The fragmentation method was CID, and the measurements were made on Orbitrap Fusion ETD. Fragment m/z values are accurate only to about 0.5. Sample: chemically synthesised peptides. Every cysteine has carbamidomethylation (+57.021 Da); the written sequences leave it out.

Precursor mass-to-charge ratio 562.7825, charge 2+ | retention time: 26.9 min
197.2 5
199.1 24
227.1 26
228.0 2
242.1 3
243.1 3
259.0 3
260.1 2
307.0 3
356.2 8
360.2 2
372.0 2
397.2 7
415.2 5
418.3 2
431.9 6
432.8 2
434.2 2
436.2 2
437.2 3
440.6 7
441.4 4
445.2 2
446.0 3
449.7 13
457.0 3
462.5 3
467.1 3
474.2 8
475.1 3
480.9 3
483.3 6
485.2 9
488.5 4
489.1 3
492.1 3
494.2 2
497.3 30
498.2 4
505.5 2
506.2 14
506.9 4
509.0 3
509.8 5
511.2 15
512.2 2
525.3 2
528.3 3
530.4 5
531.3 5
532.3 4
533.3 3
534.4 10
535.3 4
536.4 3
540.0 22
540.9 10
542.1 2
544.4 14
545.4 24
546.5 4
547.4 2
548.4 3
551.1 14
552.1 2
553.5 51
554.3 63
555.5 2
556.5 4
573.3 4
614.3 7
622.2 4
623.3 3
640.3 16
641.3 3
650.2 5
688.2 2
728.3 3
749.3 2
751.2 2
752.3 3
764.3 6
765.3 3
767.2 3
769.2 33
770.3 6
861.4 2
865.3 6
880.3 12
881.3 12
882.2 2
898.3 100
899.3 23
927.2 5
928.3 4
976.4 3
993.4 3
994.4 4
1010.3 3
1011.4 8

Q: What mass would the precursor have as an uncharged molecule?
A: The neutral mass is 1123.550 Da, from (m/z − 1.00728) × 2.

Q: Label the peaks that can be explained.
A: y7 898.3 | precursor-H2O++ 553.5 | y6 769.2 | b8++ or y8-H2O++ 497.3 | b2 227.1 | a2 199.1 | y7 isotope 899.3 | y5 640.3 | y4 511.2 | y8++ 506.2 | y7++ 449.7 | y7-H2O 880.3 | b4 485.2 | b3 356.2 | y8 1011.4 | y3 397.2 | b5 614.3 | y6 isotope 770.3 | b7 865.3 | y5-H2O 622.2 | y8-NH3 994.4 | b6 728.3 | y5 isotope 641.3 | b8-NH3 976.4 | y6-NH3 752.3 | b4-H2O 467.1 | y2-H2O 242.1 | y4 isotope 512.2 | y2 260.1

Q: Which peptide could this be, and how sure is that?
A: LLEEENHQL 0.99

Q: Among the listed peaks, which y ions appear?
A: y2, y3, y4, y5, y6, y7 and y8.

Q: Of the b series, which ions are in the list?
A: b2, b3, b4, b5, b6 and b7.

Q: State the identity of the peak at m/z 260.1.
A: Ion: y2. m/z: 260.1. Corresponds to the last 2 residues (QL), charge 1+.

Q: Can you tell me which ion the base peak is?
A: The ion y7 gives the peak at m/z 898.3; it corresponds to the last 7 residues (EEENHQL), charge 1+.